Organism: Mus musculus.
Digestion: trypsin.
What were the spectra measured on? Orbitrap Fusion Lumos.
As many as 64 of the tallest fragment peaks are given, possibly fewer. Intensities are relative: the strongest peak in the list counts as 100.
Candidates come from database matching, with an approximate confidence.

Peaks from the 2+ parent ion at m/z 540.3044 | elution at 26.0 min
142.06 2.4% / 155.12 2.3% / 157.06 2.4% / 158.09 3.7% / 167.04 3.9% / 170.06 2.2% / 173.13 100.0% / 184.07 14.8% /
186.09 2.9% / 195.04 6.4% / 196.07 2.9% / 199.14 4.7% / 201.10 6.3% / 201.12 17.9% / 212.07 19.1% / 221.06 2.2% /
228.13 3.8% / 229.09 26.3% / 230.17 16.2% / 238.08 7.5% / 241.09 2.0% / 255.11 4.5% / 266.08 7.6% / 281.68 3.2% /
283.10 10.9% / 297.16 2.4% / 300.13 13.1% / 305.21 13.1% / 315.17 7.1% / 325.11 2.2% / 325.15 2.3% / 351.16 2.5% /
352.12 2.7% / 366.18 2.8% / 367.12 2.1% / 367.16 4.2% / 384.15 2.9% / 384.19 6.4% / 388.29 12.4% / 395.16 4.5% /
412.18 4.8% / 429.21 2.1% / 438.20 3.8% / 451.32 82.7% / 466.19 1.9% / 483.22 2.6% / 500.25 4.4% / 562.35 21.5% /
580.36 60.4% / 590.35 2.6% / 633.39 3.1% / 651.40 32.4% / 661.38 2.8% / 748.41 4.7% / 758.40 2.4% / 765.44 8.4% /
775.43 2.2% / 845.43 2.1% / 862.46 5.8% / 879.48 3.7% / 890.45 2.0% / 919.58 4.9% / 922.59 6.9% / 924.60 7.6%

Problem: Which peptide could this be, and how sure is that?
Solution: SINNAEK(tmtpro)
Confidence: confident, 98%
Runners-up: -

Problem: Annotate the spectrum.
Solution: NA-CO internal 158.09, a2 173.13, NA internal 186.09, NN-CO internal 201.10, b2 201.12, IN internal 228.13, NN internal 229.09, b3-H2O 297.16, NNA internal 300.13, whole tag 305.21, b3 315.17, b4-NH3 412.18, b4 429.21, y1 451.32, b5-NH3 483.22, b5 500.25, y2-H2O 562.35, y2 580.36, y3-H2O 633.39, y3 651.40, y4-NH3 748.41, y4 765.44, y5-NH3 862.46, y5 879.48

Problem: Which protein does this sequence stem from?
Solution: Small ribosomal subunit protein uS8 (Rps15a, P62245), residues 13 to 19.

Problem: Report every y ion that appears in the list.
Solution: y1, y2, y3, y4 and y5.

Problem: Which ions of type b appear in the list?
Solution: b2, b3, b4 and b5.